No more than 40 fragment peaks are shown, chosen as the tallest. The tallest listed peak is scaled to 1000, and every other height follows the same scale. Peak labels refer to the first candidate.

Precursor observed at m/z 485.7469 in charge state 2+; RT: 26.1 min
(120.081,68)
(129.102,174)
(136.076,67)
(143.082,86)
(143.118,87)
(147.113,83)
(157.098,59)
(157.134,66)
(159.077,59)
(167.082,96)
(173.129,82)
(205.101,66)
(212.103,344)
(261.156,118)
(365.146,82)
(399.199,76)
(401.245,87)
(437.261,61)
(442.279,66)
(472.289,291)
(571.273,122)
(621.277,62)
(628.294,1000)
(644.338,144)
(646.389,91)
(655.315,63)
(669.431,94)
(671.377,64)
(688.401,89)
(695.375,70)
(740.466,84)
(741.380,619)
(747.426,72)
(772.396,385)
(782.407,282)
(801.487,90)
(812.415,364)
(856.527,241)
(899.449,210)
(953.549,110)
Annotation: 147.113 is y1+, 571.273 is y5+, 628.294 is y6+, 741.380 is y7+, 812.415 is y8+, 899.449 is y9+, 159.077 is b2+, 129.102 is y1-H2O+, 212.103 is b3-H2O+, 136.076 is imm Y
ID: ASALGSSSYK - almost certain
Molecular formula: C41H67N11O16; Mass error: +2.6 ppm; Matched intensity: 48%; Bond coverage: 6 of 9; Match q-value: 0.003; Measured neutral mass: 969.479 Da; Residues whose order the peaks leave open: S6-Y9

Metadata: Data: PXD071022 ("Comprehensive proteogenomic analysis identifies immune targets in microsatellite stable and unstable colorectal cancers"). The sample was taken from Homo sapiens. Which protease was used? None; the peptides were measured undigested. Mass spectrometer used: Orbitrap Ascend.